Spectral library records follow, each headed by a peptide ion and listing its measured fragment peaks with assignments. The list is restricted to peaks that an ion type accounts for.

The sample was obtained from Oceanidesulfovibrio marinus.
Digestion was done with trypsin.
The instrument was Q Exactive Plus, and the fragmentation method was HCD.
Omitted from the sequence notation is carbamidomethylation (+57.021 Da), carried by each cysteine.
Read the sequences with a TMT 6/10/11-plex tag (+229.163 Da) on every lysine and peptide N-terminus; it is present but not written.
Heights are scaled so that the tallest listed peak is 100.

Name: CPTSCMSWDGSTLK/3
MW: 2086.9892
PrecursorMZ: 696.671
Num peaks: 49
104.053 25 immonium M
133.043 11 immonium C(cam)
159.091 100 immonium W
171.076 4 TS-18 internal
189.087 3 TS internal
201.069 2 MS-18 internal
219.079 4 MS internal
230.170 40 tag ion
246.123 10 SW-28 internal
248.070 2 SC internal
256.107 2 SW-18 internal
260.087 2 DGS internal
274.118 13 SW internal
286.701 2 y3-18^2+
302.113 11 WD internal
358.727 2 y5-18^2+
359.135 5 WDG internal
361.100 5 SCM-18 internal
362.206 2 a1
376.275 86 y1
379.109 4 SCM internal
389.145 10 SWD internal
390.200 24 b1
446.167 3 PTSC internal
489.359 59 y2
560.308 2 a3
572.397 2 y3-18
588.300 17 b3
590.407 37 y3
657.324 7 b4-18
675.332 16 b4
677.439 13 y4
716.450 7 y5-18
734.460 43 y5
807.366 7 a5
817.353 4 b5-18
831.481 8 y6-18
835.363 40 b5
849.487 34 y6
938.408 8 a6
966.404 28 b6
1017.556 2 y7-18
1025.440 4 a7
1035.425 23 b7-18
1035.565 8 y7
1053.436 39 b7
1122.595 4 y8
1239.518 3 b8
1354.544 2 b9
ID confidence: firm

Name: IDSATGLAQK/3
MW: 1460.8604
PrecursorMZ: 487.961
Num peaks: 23
101.071 3 immonium Q
230.169 100 tag ion
244.156 7 y2-17^2+
252.670 4 y2^2+
288.187 1 y3^2+
343.253 4 b1
376.274 49 y1
458.279 8 b2
486.325 3 y2-18
504.332 34 y2
527.302 2 b3-18
545.312 8 b3
558.341 3 y3-17
575.370 25 y3
616.348 8 b4
688.455 2 y4
717.396 3 b5
728.451 2 y5-17
756.408 6 b6-18
774.417 33 b6
859.508 2 a7
887.497 5 b7
958.540 1 b8
ID confidence: firm

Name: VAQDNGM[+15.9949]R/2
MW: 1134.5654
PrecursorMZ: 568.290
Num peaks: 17
112.087 1 immonium R-17
158.092 2 y1-17
175.119 5 y1
230.170 5 tag ion
301.243 4 a1
329.238 4 b1
400.275 2 b2
429.220 11 y4-64
493.218 4 y4
528.334 1 b3
536.291 100 p-64^2+
559.282 1 p-18^2+
643.361 12 b4
743.343 3 y7-64
757.406 1 b5
807.341 1 y7
814.428 2 b6
ID confidence: firm

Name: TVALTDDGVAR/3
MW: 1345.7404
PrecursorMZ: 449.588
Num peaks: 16
158.092 10 y1-17
175.119 47 y1
229.129 11 y2-17
230.170 56 tag ion
246.155 18 y2
331.218 15 b1
345.223 6 y3
402.245 52 y4
430.286 42 b2
443.584 6 p-18^3+
473.328 13 a3
501.323 100 b3
517.272 41 y5
614.407 35 b4
632.299 33 y6
733.345 18 y7
ID confidence: firm